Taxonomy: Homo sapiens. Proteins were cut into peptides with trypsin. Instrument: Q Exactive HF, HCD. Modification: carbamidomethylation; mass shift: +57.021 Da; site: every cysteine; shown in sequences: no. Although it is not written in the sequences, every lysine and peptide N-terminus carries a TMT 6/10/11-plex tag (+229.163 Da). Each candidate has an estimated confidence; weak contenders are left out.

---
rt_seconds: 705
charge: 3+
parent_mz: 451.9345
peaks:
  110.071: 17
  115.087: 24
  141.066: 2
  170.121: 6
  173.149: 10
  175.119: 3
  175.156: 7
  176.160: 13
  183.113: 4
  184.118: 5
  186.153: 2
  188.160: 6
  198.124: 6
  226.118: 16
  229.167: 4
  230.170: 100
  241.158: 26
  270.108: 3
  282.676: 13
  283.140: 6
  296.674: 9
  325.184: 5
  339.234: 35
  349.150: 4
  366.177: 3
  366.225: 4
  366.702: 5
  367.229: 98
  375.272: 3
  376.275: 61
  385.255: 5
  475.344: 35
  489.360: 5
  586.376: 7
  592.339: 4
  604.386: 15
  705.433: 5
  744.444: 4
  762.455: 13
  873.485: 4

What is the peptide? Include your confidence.
HPQGTEVK [99%]

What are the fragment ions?
230.17 (cleaved tag) | 367.23 (b1) | 376.28 (y1) | 475.34 (y2) | 339.23 (a1) | 110.07 (imm H) | 226.12 (internal PQ) | 604.39 (y3) | 762.46 (y5) | 296.67 (b3++) | 586.38 (y3-H2O) | 198.12 (internal PQ-CO) | 283.14 (internal PQG) | 325.18 (b4++) | 184.12 (b1++) | 366.70 (b5-H2O++) | 705.43 (y4) | 873.49 (y6-NH3) | 744.44 (y5-H2O) | 592.34 (b3)

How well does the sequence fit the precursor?
Calc. m/z 451.9345, error -0.1 ppm.